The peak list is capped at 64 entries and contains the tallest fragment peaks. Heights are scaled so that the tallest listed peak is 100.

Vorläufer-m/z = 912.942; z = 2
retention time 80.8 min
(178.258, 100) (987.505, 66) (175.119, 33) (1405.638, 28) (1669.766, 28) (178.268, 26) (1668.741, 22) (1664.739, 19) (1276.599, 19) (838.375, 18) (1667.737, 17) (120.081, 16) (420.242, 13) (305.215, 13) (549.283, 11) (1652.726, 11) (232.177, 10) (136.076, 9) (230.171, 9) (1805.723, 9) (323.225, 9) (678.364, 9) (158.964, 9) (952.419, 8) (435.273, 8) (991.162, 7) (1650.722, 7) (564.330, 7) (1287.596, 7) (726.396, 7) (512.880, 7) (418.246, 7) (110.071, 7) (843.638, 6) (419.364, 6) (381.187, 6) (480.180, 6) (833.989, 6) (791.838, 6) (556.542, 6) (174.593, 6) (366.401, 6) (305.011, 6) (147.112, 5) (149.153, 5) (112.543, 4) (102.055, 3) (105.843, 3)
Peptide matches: {"[TMTpro]-DESSDNFGSFFLR": "99%"}
Elemental formula: C75[13C]7H118N18[15N]2O27; Calculated monoisotopic mass: 1823.8651 Da; Intensity explained: 39%; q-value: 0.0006; Protein: Leucine-rich PPR motif-containing protein, mitochondrial (Lrpprc, Q6PB66); Observed mass: 1823.869 Da; Residues whose order the peaks leave open: S3-D5, G8-F10, F11-L12
Peaks accounted for: 102.055: imm. E; 120.081: imm. F; 175.119: y1; 305.215: cleaved tag; 418.246: y3-NH3; 420.242: b1; 435.273: y3; 549.283: b2; 564.330: y4-H2O; 726.396: y6; 838.375: b5; 952.419: b6; 987.505: y8; 1276.599: y11; 1405.638: y12

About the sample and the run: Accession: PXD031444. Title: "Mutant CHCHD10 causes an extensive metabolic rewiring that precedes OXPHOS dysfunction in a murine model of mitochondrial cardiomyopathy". Organism of origin: Mus musculus. Conditions of this sample: material: heart. Digest: trypsin. Acquisition details: instrument Orbitrap Fusion Lumos, fragmentation HCD.